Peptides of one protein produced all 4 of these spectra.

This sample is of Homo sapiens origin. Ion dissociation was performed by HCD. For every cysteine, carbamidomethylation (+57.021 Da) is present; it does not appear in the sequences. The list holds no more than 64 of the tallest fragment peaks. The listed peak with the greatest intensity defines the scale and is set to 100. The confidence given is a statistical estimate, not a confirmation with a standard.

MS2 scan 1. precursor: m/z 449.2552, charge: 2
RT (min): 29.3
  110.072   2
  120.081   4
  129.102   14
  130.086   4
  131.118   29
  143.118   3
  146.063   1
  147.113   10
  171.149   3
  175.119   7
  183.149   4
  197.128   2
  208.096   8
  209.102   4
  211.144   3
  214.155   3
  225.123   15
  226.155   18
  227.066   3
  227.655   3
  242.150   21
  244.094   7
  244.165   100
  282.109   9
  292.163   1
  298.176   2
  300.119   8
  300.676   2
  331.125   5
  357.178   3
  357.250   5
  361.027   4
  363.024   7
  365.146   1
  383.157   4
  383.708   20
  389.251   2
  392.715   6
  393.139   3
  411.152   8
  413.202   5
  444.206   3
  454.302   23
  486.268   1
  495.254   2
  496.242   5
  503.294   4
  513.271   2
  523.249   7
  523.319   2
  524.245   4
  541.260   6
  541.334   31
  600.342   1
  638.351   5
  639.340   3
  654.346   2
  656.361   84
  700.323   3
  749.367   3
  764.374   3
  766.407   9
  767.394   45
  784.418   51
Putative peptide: IQDSPLPK - almost certain, 99%
What each peak is: 244.165 -> y2; 656.361 -> y6; 784.418 -> y7; 767.394 -> y7-NH3; 541.334 -> y5; 454.302 -> y4; 242.150 -> b2; 383.708 -> y7-H2O++; 226.155 -> y2-H2O; 225.123 -> b2-NH3; 129.102 -> y1-H2O; 147.113 -> y1; 766.407 -> y7-H2O; 282.109 -> internal DSP-H2O; 300.119 -> internal DSP; 523.249 -> b5-H2O; 244.094 -> internal QD; 392.715 -> y7++; 541.260 -> b5; 638.351 -> y6-H2O; 413.202 -> internal DSPL; 357.250 -> y3; 331.125 -> internal QDS; 130.086 -> y1-NH3; 183.149 -> internal PL-CO; 357.178 -> b3; 227.655 -> y4++; 639.340 -> y6-NH3; 444.206 -> b4; 211.144 -> internal PL; 214.155 -> a2; 654.346 -> b6; 523.319 -> y5-H2O; 298.176 -> internal SPL

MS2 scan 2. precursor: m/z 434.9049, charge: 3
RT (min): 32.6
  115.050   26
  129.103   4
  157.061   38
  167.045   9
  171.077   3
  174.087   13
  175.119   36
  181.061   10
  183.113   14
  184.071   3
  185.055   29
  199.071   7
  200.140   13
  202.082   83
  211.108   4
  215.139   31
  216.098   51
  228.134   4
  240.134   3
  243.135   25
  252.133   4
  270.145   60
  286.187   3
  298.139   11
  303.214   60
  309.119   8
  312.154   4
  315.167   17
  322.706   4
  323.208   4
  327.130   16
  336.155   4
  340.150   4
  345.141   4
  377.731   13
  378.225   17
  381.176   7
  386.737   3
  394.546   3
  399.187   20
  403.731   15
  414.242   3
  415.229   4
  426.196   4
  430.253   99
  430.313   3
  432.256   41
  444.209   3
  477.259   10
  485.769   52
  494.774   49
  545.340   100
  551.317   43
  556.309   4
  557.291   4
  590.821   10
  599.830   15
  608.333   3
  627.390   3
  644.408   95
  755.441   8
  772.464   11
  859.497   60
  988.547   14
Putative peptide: SNLESQVLEKR - almost certain, 99%
What each peak is: 545.340 -> y4; 430.253 -> y7++; 644.408 -> y5; 202.082 -> b2; 303.214 -> y2; 859.497 -> y7; 485.769 -> y8-H2O++; 216.098 -> internal SQ; 494.774 -> y8++; 551.317 -> y9++; 432.256 -> y3; 175.119 -> y1; 215.139 -> internal LE-CO; 185.055 -> b2-NH3; 243.135 -> internal LE; 378.225 -> y6-NH3++; 315.167 -> b3; 327.130 -> internal ESQ-H2O; 599.830 -> y10-NH3++; 988.547 -> y8; 377.731 -> y6-H2O++; 174.087 -> a2; 200.140 -> internal NL-CO; 298.139 -> b3-NH3; 772.464 -> y6; 755.441 -> y6-NH3; 228.134 -> internal NL; 426.196 -> b4-H2O; 415.229 -> y3-NH3; 345.141 -> internal ESQ; 322.706 -> y5++; 444.209 -> b4; 184.071 -> b2-H2O; 608.333 -> y10++; 414.242 -> y3-H2O; 386.737 -> y6++; 286.187 -> y2-NH3

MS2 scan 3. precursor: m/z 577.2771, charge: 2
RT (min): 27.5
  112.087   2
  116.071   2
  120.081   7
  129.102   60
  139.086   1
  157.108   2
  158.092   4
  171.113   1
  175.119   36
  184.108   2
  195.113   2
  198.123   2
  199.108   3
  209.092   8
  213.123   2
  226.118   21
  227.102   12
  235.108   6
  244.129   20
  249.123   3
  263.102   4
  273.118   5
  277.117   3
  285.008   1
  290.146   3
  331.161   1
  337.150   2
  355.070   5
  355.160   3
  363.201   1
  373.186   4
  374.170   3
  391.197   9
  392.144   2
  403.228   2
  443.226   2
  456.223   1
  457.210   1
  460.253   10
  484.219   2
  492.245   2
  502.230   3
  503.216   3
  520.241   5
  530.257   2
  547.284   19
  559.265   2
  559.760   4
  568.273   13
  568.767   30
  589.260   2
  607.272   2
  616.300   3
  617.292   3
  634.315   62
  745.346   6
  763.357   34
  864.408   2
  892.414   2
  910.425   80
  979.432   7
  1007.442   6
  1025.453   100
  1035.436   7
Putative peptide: KDFESSGLDR - almost certain, 99%
What each peak is: 1025.453 -> y9; 910.425 -> y8; 634.315 -> y6; 175.119 -> y1; 763.357 -> y7; 568.767 -> parent-NH3++; 226.118 -> b2-H2O; 244.129 -> b2; 547.284 -> y5; 568.273 -> parent-H2O++; 227.102 -> b2-NH3; 460.253 -> y4; 391.197 -> b3; 979.432 -> b9; 120.081 -> immonium F; 235.108 -> internal DF-CO; 745.346 -> y7-H2O; 1007.442 -> y9-H2O; 273.118 -> y2-NH3; 520.241 -> b4; 373.186 -> b3-H2O; 263.102 -> internal DF; 158.092 -> y1-NH3; 374.170 -> b3-NH3; 277.117 -> internal FE; 290.146 -> y2; 249.123 -> internal FE-CO; 616.300 -> y6-H2O; 502.230 -> b4-H2O; 617.292 -> y6-NH3; 503.216 -> b4-NH3; 392.144 -> internal DFE; 443.226 -> y4-NH3; 892.414 -> y8-H2O; 864.408 -> b8; 530.257 -> y5-NH3; 492.245 -> a4; 607.272 -> b5; 403.228 -> y3; 589.260 -> b5-H2O; 112.087 -> immonium R-NH3; 157.108 -> y1-H2O; 363.201 -> a3; 171.113 -> internal GL

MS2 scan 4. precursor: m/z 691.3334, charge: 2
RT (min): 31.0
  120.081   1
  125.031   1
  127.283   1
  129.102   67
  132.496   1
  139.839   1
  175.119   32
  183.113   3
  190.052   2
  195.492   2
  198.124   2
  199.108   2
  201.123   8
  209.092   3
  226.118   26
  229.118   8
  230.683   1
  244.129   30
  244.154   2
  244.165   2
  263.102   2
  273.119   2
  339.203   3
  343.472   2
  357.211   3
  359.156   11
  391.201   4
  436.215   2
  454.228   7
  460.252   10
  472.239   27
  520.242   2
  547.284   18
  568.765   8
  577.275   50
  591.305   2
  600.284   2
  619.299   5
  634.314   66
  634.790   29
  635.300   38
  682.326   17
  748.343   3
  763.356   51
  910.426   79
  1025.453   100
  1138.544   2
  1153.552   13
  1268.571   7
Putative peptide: IDKDFESSGLDR - almost certain, 99%
What each peak is: 1025.453 -> y9; 910.426 -> y8; 634.314 -> y6; 763.356 -> y7; 577.275 -> y10++; 175.119 -> y1; 244.129 -> internal DK; 634.790 -> y11++; 472.239 -> b4; 547.284 -> y5; 682.326 -> parent-H2O++; 1153.552 -> y10; 359.156 -> internal DKD; 460.252 -> y4; 568.765 -> y10-NH3++; 201.123 -> a2; 229.118 -> b2; 454.228 -> b4-H2O; 1268.571 -> y11; 748.343 -> b6; 339.203 -> b3-H2O; 357.211 -> b3; 263.102 -> internal DF; 520.242 -> internal KDFE; 273.119 -> y2-NH3; 120.081 -> immonium F

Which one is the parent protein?
Tubulin-specific chaperone C (TBCC, Q15814).

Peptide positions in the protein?
IQDSPLPK (165-172), SNLESQVLEKR (187-197), IDKDFESSGLDR (299-310), KDFESSGLDR (301-310).

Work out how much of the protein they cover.
31 of its 346 residues (9%).